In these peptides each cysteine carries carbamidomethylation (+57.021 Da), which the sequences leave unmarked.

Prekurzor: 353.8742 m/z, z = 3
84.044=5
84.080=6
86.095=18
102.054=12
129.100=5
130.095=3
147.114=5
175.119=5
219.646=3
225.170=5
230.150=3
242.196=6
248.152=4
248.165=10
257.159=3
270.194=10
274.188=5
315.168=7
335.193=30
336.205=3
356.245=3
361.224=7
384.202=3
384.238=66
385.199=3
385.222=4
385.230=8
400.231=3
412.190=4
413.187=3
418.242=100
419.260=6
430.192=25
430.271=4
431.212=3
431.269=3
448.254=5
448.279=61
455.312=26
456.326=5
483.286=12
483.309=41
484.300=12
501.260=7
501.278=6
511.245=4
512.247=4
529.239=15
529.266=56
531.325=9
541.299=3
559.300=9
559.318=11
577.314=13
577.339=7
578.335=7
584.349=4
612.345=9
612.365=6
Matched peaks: [(147.11, "y1 +K"), (248.17, "y2 +T"), (335.19, "y3 +S"), (448.28, "y4 +L"), (577.31, "y5 +E"), (270.19, "b2 +RI"), (384.24, "b3 +N"), (483.31, "b4 +V"), (612.35, "b5 +E"), (230.15, "y2-H2O"), (430.27, "y4-H2O"), (559.30, "y5-H2O"), (448.25, "b8-H2O^2"), (242.20, "a2"), (356.25, "a3"), (455.31, "a4"), (431.21, "ELST internal"), (84.04, "imm. E-H2O"), (84.08, "imm. K-NH3"), (86.10, "imm. L/I"), (102.05, "imm. E")]
Candidates, best first:
1. RINVELSTK (prob. 0.99)
Molecular formula: C45H82N14O15
Monoisotopic mass: 1058.6084 Da
Mass error: -7.2 ppm
Matched intensity: 48%
Backbone bonds with an ion: 7 of 8
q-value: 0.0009
Protein match: RNA-binding protein 14 (RBM14, Q96PK6)
Protein positions: 141-149

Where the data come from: The sample was prepared from Homo sapiens. Sample conditions: material: induced pluripotent stem cells; strain: 32R1-P32. Protein digestion was performed with trypsin. Instrument used: TripleTOF 5600.